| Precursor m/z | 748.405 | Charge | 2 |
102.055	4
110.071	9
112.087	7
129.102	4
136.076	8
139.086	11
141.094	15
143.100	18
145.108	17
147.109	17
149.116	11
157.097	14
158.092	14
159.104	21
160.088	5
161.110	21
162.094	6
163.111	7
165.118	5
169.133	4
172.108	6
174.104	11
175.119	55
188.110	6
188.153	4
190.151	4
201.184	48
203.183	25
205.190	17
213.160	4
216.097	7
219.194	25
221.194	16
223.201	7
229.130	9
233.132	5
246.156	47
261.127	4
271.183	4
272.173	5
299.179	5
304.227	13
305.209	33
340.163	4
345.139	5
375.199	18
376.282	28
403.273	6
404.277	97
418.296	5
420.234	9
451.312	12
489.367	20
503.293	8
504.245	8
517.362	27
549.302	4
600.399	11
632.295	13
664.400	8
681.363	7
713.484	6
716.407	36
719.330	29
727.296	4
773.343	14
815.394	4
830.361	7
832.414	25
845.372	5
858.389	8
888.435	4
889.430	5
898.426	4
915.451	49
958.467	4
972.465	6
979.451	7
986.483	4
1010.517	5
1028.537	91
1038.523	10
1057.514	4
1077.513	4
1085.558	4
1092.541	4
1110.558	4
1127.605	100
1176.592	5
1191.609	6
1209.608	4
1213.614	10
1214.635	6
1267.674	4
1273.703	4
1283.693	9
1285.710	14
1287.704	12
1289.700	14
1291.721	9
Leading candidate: [+304.2054]-VIM[+15.9949]LSQEEAR
Assignment confidence: near certain, 99%
Other candidates: none
Elemental formula: C56[13C]7H110N17[15N]O21S
Calculated monoisotopic mass: 1494.8019 Da
Share of listed intensity explained: 44%
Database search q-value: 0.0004
Protein match: ATP-dependent clp protease ATP-binding subunit (clpC, A0A6B9XNB8)
Species: Phaeodactylum tricornutum
Observed mass: 1494.795 Da
Order not fixed by the main ion series: none
Peak identities:
* 102.055 = E immonium
* 112.087 = R-NH3 immonium
* 158.092 = y1-NH3
* 175.119 = y1
* 229.130 = y2-NH3
* 246.156 = y2
* 345.139 = internal-SQE
* 375.199 = y3
* 376.282 = a1
* 404.277 = b1
* 489.367 = a2
* 504.245 = y4
* 517.362 = b2
* 600.399 = b3-CH4SO
* 632.295 = y5
* 664.400 = b3
* 713.484 = b4-CH4SO
* 716.407 = prec-CH4SO^2
* 719.330 = y6
* 815.394 = y7-NH3
* 832.414 = y7
* 915.451 = y8-CH4SO
* 979.451 = y8
* 1028.537 = y9-CH4SO
* 1092.541 = y9

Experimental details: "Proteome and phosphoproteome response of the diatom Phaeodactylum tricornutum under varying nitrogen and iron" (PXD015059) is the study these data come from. This one is from Phaeodactylum tricornutum. Sample details: material: cells. Proteins were subjected to digestion with trypsin. Instrument = LTQ Orbitrap Velos.